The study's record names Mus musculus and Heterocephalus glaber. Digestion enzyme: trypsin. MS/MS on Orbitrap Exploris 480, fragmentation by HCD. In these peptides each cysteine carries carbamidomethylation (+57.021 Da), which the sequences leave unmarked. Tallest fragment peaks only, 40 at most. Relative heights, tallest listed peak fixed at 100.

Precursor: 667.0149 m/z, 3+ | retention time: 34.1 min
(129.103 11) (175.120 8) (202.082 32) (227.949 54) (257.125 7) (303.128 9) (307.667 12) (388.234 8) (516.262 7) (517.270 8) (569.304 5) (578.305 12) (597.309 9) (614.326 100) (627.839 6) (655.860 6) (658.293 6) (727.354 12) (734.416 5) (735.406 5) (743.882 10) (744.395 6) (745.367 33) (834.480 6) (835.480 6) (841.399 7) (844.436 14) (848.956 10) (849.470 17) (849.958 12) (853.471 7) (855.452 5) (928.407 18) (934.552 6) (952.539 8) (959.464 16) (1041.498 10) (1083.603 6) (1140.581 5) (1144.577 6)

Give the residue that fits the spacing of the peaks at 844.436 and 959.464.
The gap amounts to 115.028; the matching residue is aspartate (D) at residue mass 115.027.

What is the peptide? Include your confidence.
* SNTPIKVDGKDVMPEVNR (very high, 99%)

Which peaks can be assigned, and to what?
614.326: y5, 745.367: y6, 202.082: b2, 959.464: y8, 844.436: y7, 307.667: y5++, 578.305: b11++, 727.354: y6-H2O, 848.956: y15++, 743.882: y13++, 303.128: b3, 517.270: y4, 175.120: y1, 388.234: y3, 1144.577: y10, 627.839: b12++, 855.452: b8, 569.304: b11-H2O++

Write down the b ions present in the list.
b2, b3, b8, b11 and b12.

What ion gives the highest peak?
The peak at m/z 614.326 comes from y5, that is, the last 5 residues (PEVNR), charge 1+.

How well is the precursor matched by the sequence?
+1.2 ppm, based on a calculated m/z of 667.0141.